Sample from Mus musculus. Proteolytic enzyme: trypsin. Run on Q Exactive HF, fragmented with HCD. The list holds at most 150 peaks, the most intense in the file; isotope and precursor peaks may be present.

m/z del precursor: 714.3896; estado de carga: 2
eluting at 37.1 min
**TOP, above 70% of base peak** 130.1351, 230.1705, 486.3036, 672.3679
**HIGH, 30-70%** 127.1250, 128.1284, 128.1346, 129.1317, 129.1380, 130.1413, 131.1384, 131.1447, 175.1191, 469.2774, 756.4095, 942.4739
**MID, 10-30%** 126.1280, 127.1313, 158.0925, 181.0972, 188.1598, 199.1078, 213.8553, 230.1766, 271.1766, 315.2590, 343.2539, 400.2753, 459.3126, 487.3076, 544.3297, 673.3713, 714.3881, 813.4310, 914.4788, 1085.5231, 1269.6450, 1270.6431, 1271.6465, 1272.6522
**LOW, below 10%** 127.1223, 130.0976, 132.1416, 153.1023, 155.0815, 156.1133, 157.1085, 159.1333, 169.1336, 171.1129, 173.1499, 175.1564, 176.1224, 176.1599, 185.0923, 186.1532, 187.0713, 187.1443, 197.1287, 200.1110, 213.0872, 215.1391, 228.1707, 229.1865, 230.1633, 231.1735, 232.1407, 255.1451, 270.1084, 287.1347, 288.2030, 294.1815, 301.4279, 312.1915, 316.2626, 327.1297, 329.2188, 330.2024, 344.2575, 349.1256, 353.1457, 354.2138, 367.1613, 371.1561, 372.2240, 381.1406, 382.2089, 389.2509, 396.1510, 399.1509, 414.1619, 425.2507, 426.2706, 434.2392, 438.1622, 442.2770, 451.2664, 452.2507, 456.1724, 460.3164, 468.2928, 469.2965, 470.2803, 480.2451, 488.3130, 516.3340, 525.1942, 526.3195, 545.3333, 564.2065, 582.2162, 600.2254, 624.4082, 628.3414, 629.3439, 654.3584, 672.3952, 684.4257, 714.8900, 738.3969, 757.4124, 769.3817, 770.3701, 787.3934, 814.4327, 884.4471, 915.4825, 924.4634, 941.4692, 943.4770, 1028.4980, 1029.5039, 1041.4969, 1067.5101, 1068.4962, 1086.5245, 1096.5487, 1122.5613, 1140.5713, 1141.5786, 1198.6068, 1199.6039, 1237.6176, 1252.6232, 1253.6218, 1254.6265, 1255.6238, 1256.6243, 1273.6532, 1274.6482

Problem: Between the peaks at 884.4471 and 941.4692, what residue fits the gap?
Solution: The gap amounts to 57.0221; the matching residue is glycine (G) at residue mass 57.0215.

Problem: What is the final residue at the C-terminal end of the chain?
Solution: Arginine, R.

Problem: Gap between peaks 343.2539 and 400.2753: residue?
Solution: A residue mass of 57.0215, that of glycine (G), matches the observed gap of 57.0214.

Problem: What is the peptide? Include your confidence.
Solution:
- (tmt)-LGSGPDGEPTIR	0.99

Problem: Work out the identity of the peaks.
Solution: y1 at 175.1191 | y2 at 288.2030 | y3 at 389.2509 | y4 at 486.3036 | y6 at 672.3679 | y7 at 787.3934 | y8 at 884.4471 | y9 at 941.4692 | y10 at 1028.4980 | y11 at 1085.5231 | b1 at 343.2539 | b2 at 400.2753 | b4 at 544.3297 | b6 at 756.4095 | b7 at 813.4310 | b8 at 942.4739 | b10 at 1140.5713 | y1-H2O at 157.1085 | y1-NH3 at 158.0925 | y2-NH3 at 271.1766 | y3-NH3 at 372.2240 | y4-H2O at 468.2928 | y4-NH3 at 469.2774 | y6-H2O at 654.3584 | y7-H2O at 769.3817 | y7-NH3 at 770.3701 | y11-H2O at 1067.5101 | y11-NH3 at 1068.4962 | b4-H2O at 526.3195 | b6-H2O at 738.3969 | b8-H2O at 924.4634 | b10-H2O at 1122.5613 | a1 at 315.2590 | a3 at 459.3126 | a4 at 516.3340 | a8 at 914.4788 | p 2+ at 714.3881 | int GP at 155.0815 | int PT-CO at 171.1129 | int PT-H2O at 181.0972 | int PD-CO at 185.0923 | int GE at 187.0713 | int TI-CO at 187.1443 | int TI-H2O at 197.1287 | int PT at 199.1078 | int PD at 213.0872 | int TI at 215.1391 | int GPD at 270.1084 | int PTI-H2O at 294.1815 | int PTI at 312.1915 | int GPDG at 327.1297 | int PDGE at 399.1509 | whole tag at 230.1705 | reporter ion at 126.1280 | reporter ion at 127.1223 | reporter ion at 127.1250 | reporter ion at 127.1313 | reporter ion at 128.1284 | reporter ion at 128.1346 | reporter ion at 129.1317 | reporter ion at 129.1380 | reporter ion at 130.1351 | reporter ion at 130.1413 | reporter ion at 131.1384 | reporter ion at 131.1447 | reporter ion M+1 at 132.1416 | y1 M+1 at 176.1224 | int PT M+1 at 200.1110 | whole tag M+1 at 231.1735 | a1 M+1 at 316.2626 | b1 M+1 at 344.2575 | a3 M+1 at 460.3164 | y4-H2O M+1 at 469.2965 | y4-NH3 M+1 at 470.2803 | y4 M+1 at 487.3076 | y4 M+2 at 488.3130 | b4 M+1 at 545.3333 | y6 M+1 at 673.3713 | p 2+ M+1 at 714.8900 | b6 M+1 at 757.4124 | b7 M+1 at 814.4327 | a8 M+1 at 915.4825 | b8 M+1 at 943.4770 | y10 M+1 at 1029.5039 | y11 M+1 at 1086.5245 | b10 M+1 at 1141.5786

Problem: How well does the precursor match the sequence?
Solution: Calculation gives m/z 714.3882, hence an error of +1.9 ppm.

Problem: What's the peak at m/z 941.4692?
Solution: You are looking at y9 at m/z 941.4692, which corresponds to the last 9 residues (GPDGEPTIR), charge 1+.

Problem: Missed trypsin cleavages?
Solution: No site was missed.

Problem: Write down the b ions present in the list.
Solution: b1, b2, b4, b6, b7, b8 and b10.